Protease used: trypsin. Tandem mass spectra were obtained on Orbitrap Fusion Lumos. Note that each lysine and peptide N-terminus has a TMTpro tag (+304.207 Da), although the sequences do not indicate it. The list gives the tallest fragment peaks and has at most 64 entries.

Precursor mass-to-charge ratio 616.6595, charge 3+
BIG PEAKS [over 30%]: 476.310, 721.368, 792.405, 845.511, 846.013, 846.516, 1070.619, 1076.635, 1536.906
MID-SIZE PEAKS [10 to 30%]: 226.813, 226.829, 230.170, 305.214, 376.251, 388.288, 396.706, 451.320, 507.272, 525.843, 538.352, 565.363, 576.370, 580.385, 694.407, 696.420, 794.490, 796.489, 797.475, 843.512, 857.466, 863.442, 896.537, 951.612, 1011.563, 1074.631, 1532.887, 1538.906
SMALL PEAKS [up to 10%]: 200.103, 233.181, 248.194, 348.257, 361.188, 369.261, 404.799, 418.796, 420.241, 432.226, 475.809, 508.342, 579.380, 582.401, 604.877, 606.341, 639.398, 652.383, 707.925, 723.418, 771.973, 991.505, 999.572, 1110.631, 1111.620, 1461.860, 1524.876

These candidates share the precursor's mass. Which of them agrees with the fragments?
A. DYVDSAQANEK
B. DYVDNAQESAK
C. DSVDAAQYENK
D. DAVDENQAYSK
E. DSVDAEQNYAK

Candidate C.

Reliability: 99%
Interpreted peaks:
y1 +K	451.320
y2 +N	565.363
y3 +E	694.407
y4 +Y	857.466
b1 +D	420.241
b2 +S	507.272
b3 +V	606.341
b4 +D	721.368
b5 +A	792.405
b6 +A	863.442
b7 +Q	991.505
tag ion	305.214
Probably co-isolated: KVDVTGTSK, 3+, precursor 616.39. Ions: y2 538.352, y3 639.398, y4 696.420, y6 896.537, b3 951.612, y7 1011.563, y8 1110.631